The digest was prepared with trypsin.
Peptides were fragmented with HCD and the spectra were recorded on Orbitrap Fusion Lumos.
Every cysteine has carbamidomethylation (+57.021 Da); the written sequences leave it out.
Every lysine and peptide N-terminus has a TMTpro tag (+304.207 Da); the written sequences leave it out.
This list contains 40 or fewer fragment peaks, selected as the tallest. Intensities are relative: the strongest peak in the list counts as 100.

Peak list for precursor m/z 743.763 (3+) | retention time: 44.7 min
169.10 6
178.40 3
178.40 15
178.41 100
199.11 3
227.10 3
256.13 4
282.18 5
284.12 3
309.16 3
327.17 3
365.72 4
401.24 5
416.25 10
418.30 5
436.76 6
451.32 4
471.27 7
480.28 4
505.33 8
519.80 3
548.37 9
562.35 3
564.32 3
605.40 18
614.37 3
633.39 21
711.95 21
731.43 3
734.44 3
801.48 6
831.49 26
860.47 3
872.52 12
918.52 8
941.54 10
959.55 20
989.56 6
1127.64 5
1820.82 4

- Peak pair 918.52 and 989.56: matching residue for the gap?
  The distance between the peaks is 71.04, which fits the residue mass of alanine (A), 71.04.

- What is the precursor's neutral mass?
  Neutral mass = 3 × (m/z − 1.00728) = 2228.267 Da.

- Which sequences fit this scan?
  LGSAPAASPALASPEGPK
Confidence: very strong, 98%
Also possible: nothing close

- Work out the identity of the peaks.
  831.49	y5+
633.39	b4+
959.55	b8+
605.40	y3+
872.52	b7+
416.25	y5++
941.54	b8-H2O+
548.37	y2+
918.52	y6+
989.56	y7+
169.10	internal AP
801.48	b6+
418.30	b1+
282.18	internal PAL
1127.64	b10+
451.32	y1+
256.13	internal SAP
562.35	b3+
199.11	internal PE-CO
734.44	y4+
327.17	internal SAPA
284.12	internal PEG
227.10	internal PE

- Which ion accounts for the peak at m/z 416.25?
  The ion y5++ gives the peak at m/z 416.25; it corresponds to the last 5 residues (PEGPK), charge 2+.

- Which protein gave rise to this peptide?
  Coiled-coil domain-containing protein 9B (CCDC9B, Q6ZUT6), residues 380 to 397.